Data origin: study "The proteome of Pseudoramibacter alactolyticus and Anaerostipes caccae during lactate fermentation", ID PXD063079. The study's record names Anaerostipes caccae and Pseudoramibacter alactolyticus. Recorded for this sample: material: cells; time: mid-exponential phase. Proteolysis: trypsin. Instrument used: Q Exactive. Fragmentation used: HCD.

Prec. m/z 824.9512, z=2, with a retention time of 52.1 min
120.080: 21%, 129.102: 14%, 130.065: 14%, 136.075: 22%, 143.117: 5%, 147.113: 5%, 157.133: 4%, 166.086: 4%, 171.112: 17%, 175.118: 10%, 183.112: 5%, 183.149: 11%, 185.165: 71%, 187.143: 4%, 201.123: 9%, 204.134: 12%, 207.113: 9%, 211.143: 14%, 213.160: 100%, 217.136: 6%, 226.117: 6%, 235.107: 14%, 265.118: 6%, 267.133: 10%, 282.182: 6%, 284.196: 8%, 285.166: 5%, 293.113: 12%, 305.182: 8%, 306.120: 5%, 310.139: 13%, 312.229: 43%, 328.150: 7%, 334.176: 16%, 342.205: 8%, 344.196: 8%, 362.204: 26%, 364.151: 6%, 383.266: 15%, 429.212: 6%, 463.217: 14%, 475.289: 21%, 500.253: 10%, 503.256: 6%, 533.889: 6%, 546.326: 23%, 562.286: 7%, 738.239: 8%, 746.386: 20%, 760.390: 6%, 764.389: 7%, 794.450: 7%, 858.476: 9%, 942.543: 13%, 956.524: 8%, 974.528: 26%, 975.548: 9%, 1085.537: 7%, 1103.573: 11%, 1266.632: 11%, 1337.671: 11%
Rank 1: VIVAYEPIW[Dioxidation]AIGTGK
Estimated confidence: fairly high
Modified residues: dioxidation on W9 | Formula: C78H121N17O22 | Calculated mass: 1647.8872 Da | Backbone bonds with an ion: 12 of 14 | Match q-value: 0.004 | Protein: Triosephosphate isomerase (tpiA, E6MEK9) | Residues: 160-174 | Species: Pseudoramibacter alactolyticus | Order not shown by the fragments: V1-I2, P7-I8
Ion assignments:
120.080: 21% none, 129.102: 14% y1-H2O, 130.065: 14% none, 136.075: 22% imm Y, 143.117: 5% VA-CO internal, 147.113: 5% y1, 157.133: 4% none, 166.086: 4% none, 171.112: 17% VA internal, 175.118: 10% none, 183.112: 5% none, 183.149: 11% PI-CO internal, 185.165: 71% a2, 187.143: 4% none, 201.123: 9% none, 204.134: 12% y2, 207.113: 9% AY-CO internal, 211.143: 14% PI internal, 213.160: 100% b2, 217.136: 6% none, 226.117: 6% none, 235.107: 14% AY internal, 265.118: 6% YE-CO internal, 267.133: 10% none, 282.182: 6% none, 284.196: 8% IVA internal, 285.166: 5% none, 293.113: 12% YE internal, 305.182: 8% y3, 306.120: 5% none, 310.139: 13% none, 312.229: 43% b3, 328.150: 7% none, 334.176: 16% VAY internal, 342.205: 8% none, 344.196: 8% y4-H2O, 362.204: 26% y4, 364.151: 6% AYE internal, 383.266: 15% b4, 429.212: 6% PIW[Dioxidation] internal, 463.217: 14% VAYE internal, 475.289: 21% y5, 500.253: 10% PIW[Dioxidation]A internal, 503.256: 6% none, 533.889: 6% none, 546.326: 23% b5, 562.286: 7% none, 738.239: 8% none, 746.386: 20% y7-H2O, 760.390: 6% none, 764.389: 7% y7, 794.450: 7% none, 858.476: 9% none, 942.543: 13% none, 956.524: 8% y9-H2O, 974.528: 26% y9, 975.548: 9% none, 1085.537: 7% none, 1103.573: 11% b9, 1266.632: 11% y11, 1337.671: 11% y12